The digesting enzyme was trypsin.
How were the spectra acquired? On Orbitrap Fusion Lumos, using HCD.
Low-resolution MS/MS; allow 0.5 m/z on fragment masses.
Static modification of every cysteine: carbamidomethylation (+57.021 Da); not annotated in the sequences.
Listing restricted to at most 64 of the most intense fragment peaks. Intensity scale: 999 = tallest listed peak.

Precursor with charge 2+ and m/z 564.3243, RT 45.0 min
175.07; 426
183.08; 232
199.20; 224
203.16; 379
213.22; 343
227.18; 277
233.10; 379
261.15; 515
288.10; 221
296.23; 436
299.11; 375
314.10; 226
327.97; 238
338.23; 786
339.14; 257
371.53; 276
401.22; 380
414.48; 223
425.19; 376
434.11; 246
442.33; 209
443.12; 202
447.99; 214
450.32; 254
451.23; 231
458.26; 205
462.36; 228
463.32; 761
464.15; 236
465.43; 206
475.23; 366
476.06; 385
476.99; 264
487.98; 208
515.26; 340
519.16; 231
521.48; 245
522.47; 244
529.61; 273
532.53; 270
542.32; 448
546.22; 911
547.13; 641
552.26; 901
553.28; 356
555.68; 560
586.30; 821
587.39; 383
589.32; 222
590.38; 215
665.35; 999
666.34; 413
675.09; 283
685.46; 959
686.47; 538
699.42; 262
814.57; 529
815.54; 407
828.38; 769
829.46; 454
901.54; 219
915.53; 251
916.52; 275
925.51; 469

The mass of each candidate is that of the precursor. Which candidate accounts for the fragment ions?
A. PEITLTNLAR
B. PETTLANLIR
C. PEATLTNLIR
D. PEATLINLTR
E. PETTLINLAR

Result: B, PETTLANLIR.

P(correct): 99%
Peak annotations:
175.07  y1+
288.10  y2+
401.22  y3+
515.26  y4+
586.30  y5+
699.42  y6+
901.54  y8+
227.18  b2+
327.97  b3+
542.32  b5+
199.20  a2+
555.68  prec-H2O++
587.39  y5+ iso1